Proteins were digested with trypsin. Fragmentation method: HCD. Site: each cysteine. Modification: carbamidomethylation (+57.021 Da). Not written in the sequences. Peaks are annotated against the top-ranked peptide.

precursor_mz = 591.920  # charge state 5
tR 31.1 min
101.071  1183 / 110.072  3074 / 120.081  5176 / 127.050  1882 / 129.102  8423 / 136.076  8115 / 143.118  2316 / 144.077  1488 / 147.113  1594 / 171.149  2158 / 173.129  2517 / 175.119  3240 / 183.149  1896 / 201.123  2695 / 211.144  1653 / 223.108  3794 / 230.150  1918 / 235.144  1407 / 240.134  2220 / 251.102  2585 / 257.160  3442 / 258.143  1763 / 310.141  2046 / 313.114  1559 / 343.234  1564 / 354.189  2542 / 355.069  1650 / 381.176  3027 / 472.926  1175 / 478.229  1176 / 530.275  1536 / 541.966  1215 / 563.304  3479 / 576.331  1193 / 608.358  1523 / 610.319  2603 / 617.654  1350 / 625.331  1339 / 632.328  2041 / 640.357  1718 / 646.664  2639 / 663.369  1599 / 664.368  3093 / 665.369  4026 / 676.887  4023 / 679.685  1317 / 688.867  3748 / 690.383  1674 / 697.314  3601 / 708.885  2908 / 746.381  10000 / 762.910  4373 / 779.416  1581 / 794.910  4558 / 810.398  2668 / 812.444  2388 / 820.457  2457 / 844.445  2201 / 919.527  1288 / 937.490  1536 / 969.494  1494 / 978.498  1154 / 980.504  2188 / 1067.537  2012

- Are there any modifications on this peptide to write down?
  Yes. Modification(s): oxidation on M25.

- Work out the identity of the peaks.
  {"y1 +R": 175.12, "y10^2+": 576.33, "y11^2+ +Q": 640.36, "y12^2+ +H": 708.89, "y12^3+": 472.93, "y14^2+ +GD": 794.91, "y14^3+": 530.28, "y15^2+ +V": 844.45, "y15^3+": 563.30, "y16^3+ +Y": 617.65, "y17^2+ +S": 969.49, "y17^3+": 646.66, "y18^3+ +V": 679.69, "b2 +TK": 230.15, "b6": 610.32, "b7^2+ +P": 354.19, "b8 +I": 820.46, "b9 +V": 919.53, "y2-NH3": 257.16, "y11-CH4SO^2+": 608.36, "y12-CH4SO^2+": 676.89, "y14-CH4SO^2+": 762.91, "y15-CH4SO^2+": 812.44, "y17-CH4SO^2+": 937.49, "int. PPD": 310.14, "int. PPDA": 381.18, "int. PPDAP": 478.23, "imm Q": 101.07, "imm H": 110.07, "imm Y": 136.08}

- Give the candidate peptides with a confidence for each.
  {"TKPPDAPIVVSYVGDHQALVHRPGM[+15.9949]VR": "confident"}

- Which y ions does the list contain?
  y1, y10, y11, y12, y14, y15, y16, y17 and y18.

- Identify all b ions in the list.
  b2, b6, b7, b8 and b9.

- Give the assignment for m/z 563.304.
  m/z 563.304 is identified as y15^3+, representing the last 15 residues (VGDHQALVHRPGMVR), charge 3+.